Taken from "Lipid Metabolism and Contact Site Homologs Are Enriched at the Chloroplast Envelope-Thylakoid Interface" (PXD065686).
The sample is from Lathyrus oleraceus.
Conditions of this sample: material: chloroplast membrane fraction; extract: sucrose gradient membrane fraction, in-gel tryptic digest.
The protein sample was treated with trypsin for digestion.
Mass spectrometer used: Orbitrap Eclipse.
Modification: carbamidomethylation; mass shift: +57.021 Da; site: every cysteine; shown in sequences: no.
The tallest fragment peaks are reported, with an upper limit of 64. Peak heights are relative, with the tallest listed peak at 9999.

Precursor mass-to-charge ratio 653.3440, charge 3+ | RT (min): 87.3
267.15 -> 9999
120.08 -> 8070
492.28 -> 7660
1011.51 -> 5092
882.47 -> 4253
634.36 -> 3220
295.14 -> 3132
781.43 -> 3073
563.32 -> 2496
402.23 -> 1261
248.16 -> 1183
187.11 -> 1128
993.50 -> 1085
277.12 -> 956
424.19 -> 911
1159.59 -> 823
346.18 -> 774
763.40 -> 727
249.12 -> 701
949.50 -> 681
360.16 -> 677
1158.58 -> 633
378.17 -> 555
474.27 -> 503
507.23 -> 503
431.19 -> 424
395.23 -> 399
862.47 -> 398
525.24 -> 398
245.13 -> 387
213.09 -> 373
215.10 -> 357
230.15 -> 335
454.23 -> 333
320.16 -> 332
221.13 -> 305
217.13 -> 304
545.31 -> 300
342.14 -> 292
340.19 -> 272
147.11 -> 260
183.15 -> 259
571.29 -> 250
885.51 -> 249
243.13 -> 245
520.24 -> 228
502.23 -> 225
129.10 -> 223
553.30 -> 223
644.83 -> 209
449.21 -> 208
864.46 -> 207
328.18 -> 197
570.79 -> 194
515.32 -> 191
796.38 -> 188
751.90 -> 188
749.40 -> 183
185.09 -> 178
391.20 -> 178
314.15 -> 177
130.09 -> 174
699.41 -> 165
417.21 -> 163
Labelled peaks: 147.11 y1 +K, 402.23 y4 +PTG, 515.32 y5 +I, 763.40 y7 +TM(ox), 862.47 y8 +V, 949.50 y9 +S, 215.10 b2 +DV, 328.18 b3 +I, 129.10 y1-H2O, 130.09 y1-NH3, 699.41 y7-CH4SO, 885.51 y9-CH4SO, 187.11 a2
Best candidate: DVIEPLENVSVTM(ox)IPTGK (confidence 0.90)
Chemical formula: C85H144N20O30S | Monoisotopic mass: 1957.0078 Da | Precursor mass error: +1.2 ppm | Intensity explained: 9% | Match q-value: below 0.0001 | Precursor neutral mass: 1957.010 Da
Looks chimeric with: FFETFAAPFTK/2 at m/z 653.33, with 248.16 y2, 295.14 b2, 395.23 y3, 424.19 b3, 492.28 y4, 525.24 b4, 563.32 y5, 634.36 y6, 781.43 y7, 882.47 y8, 1011.51 y9, 1158.58 y10